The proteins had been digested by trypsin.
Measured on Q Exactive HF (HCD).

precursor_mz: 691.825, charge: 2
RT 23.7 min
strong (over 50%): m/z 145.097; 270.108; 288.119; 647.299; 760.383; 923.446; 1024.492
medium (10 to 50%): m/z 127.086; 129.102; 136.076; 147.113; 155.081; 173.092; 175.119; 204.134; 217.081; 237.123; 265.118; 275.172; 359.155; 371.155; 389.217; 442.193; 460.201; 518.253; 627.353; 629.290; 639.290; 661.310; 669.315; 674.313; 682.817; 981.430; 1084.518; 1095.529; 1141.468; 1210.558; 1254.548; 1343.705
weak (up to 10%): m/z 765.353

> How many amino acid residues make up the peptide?
Residues: 13.

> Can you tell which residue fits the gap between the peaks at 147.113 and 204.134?
Here the gap is 57.021, a match for glycine (G) with its residue mass of 57.021.

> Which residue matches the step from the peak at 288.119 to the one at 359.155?
The interval measures 71.036 and matches alanine (A), residue mass 71.037.

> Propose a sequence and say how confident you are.
ATDATYLEENAGK (high, 99%)

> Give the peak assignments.
y1-H2O+ 129.102 | imm(Y) 136.076 | a2+ 145.097 | y1+ 147.113 | b2-H2O+ 155.081 | b2+ 173.092 | y2+ 204.134 | internal-TD 217.081 | internal-TY-CO 237.123 | internal-TY 265.118 | b3-H2O+ 270.108 | y3+ 275.172 | b3+ 288.119 | b4+ 359.155 | y4+ 389.217 | b5-H2O+ 442.193 | b5+ 460.201 | y5+ 518.253 | y6-H2O+ 629.290 | y6+ 647.299 | precursor-H2O++ 682.817 | y7+ 760.383 | y8+ 923.446 | y9+ 1024.492 | y10+ 1095.529 | y11+ 1210.558

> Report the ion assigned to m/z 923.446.
The signal at m/z 923.446 corresponds to y8+, namely the last 8 residues (YLEENAGK), charge 1+.